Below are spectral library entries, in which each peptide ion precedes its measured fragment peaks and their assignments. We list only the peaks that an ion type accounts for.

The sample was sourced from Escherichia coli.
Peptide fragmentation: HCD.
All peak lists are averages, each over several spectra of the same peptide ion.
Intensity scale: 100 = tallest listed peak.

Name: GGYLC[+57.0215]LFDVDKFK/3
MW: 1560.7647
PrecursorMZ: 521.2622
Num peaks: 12
120.081 36 imm F
129.102 19 y1-18
133.042 5 imm C(cam)
136.076 100 imm Y
147.112 5 y1
278.113 14 b3
294.180 5 y2
636.374 6 y5
642.833 7 y10^2
751.400 10 y6
898.465 20 y7
1011.548 7 y8
ID confidence: 0.99